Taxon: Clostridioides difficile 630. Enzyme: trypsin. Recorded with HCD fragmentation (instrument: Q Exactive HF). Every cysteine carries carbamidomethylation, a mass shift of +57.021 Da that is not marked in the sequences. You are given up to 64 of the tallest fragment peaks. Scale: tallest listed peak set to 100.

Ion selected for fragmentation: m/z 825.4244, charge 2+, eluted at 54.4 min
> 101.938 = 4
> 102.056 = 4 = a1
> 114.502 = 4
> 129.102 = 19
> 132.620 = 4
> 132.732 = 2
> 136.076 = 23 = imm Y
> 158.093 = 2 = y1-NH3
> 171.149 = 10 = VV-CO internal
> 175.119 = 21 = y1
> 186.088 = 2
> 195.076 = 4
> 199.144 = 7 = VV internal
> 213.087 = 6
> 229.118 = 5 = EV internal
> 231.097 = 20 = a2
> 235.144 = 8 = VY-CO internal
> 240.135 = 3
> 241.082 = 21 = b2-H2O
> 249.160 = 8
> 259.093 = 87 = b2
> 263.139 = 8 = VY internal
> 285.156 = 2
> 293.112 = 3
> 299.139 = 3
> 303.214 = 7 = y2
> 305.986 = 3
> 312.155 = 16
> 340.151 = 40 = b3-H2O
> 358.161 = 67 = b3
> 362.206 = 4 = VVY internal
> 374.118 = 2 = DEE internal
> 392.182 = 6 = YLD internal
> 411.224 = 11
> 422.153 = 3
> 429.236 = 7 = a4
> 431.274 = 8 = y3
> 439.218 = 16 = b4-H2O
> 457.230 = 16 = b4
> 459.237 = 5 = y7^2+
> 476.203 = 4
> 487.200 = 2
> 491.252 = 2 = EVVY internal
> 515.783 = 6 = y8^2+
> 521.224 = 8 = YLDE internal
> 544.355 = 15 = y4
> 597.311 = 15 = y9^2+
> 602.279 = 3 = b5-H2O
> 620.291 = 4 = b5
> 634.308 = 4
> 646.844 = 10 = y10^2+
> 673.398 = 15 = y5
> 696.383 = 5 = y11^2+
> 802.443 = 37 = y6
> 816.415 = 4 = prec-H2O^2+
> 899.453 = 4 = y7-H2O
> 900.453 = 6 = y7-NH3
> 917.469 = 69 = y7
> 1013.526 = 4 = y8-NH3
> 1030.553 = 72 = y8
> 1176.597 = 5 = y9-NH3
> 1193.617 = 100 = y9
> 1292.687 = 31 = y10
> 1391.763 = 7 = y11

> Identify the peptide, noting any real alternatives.
* EEVVYLDEELQKR (99%)

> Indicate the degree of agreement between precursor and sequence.
The error is +2.1 ppm, given a calculated m/z of 825.4227.

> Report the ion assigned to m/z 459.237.
m/z 459.237 is assigned as y7^2+, that is, the last 7 residues (DEELQKR), charge 2+.